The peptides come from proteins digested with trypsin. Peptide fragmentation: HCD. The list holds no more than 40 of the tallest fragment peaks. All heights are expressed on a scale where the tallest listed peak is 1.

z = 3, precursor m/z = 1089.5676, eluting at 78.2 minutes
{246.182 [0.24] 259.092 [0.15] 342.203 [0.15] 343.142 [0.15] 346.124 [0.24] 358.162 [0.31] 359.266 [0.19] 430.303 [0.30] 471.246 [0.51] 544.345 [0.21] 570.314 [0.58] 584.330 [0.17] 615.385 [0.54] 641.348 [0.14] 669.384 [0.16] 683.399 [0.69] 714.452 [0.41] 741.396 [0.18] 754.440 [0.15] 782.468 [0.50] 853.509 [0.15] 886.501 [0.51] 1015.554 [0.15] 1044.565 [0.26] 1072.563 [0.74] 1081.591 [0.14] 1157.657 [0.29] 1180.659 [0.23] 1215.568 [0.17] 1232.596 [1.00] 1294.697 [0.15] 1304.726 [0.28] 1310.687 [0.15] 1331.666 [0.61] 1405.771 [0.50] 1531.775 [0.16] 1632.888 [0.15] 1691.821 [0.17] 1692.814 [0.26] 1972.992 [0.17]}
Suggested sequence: LVEEVLVANNVNPALC(+57.02)SLVC(+57.02)GEGDVGQALVK
Match probability: 0.99
Close rivals: -
PTMs: carbamidomethylation on C16 and carbamidomethylation on C20
Error: +3.8 ppm
Bonds covered: 20 of 30
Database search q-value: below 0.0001
Neutral mass: 3265.681 Da
Residues whose order the peaks leave open: L1-E3, P13-L15, S17-L18, G21-E22, G23-D24, G26-Q27, V30-K31
Peak identities:
y2 246.182
y3 359.266
y4 430.303
y6 615.385
y7 714.452
y9 886.501
y11 1072.563
y12 1232.596
y13 1331.666
y15 1531.775
y16 1691.821
y19 1972.992
b3 342.203
b4 471.246
b5 570.314
b6 683.399
b7 782.468
b8 853.509
b10 1081.591
b11 1180.659
b12 1294.697
y12-NH3 1215.568
internal EE 259.092
internal VEE 358.162
y16 isotope 1692.814